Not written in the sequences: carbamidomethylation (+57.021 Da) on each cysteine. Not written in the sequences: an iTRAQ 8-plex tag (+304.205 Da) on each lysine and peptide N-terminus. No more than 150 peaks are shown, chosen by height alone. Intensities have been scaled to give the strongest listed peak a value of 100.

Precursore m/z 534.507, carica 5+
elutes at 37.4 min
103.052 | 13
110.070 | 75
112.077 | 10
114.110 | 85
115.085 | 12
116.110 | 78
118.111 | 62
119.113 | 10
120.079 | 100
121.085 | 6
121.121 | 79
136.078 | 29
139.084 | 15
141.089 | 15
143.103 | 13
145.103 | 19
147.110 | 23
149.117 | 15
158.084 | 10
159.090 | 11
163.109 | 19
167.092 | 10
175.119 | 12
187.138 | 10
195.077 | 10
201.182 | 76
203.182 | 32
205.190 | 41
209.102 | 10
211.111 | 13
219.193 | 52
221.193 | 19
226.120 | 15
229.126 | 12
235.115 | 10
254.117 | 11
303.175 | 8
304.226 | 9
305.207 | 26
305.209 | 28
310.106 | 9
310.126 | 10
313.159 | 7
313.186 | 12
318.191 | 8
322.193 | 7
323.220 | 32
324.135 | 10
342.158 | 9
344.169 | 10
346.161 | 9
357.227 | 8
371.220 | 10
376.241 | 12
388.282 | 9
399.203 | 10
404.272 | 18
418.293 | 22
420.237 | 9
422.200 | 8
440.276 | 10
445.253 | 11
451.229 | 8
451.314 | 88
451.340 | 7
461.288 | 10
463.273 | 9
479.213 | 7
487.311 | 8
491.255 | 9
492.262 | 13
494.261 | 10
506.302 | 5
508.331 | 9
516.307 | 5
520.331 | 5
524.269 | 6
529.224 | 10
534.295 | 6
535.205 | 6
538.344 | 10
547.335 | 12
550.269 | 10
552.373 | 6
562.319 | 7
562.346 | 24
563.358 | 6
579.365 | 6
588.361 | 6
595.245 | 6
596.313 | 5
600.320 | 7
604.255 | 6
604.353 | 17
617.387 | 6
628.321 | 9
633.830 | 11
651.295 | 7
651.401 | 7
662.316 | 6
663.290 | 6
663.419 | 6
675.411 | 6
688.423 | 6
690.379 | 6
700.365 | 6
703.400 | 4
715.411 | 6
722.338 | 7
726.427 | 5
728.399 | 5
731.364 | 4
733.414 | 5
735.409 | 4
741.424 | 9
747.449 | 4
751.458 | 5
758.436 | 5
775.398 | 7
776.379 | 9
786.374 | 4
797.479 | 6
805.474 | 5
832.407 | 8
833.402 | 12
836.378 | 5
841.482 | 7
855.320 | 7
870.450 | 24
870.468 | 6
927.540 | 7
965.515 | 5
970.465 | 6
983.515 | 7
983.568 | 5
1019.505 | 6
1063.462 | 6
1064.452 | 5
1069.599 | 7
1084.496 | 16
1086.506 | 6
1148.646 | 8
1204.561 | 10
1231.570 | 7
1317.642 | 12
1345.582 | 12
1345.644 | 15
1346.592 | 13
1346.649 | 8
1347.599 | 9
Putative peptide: LEGHELPADLPPHLIPPSK
Assignment confidence: 99%
Modified residues: only the fixed ones
Chemical formula: C109[13C]14H198N30[15N]2O33
Cleavages seen: 9 of 18
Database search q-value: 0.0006
Measured neutral mass: 2667.499 Da
Matched peaks: {"110.070": "Imm-H", "114.110": "tag reporter", "116.110": "tag reporter", "118.111": "tag reporter", "119.113": "tag reporter", "121.121": "tag reporter", "305.209": "intact tag", "371.220": "b4(2+)", "418.293": "b1", "451.314": "y1", "520.331": "y2-18", "538.344": "y2", "547.335": "b2", "588.361": "y8-17(2+)", "604.353": "b3", "617.387": "y3-18", "633.830": "b9(2+)", "690.379": "b10(2+)", "715.411": "y4-17", "741.424": "b4", "870.450": "b5", "965.515": "b6-18"}

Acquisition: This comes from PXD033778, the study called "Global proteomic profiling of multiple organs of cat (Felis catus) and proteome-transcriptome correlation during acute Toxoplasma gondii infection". The biological material was derived from Felis catus. Sample conditions: time: 7 days post-infection. The protease here was trypsin. The mass spectrometer was TripleTOF 5600.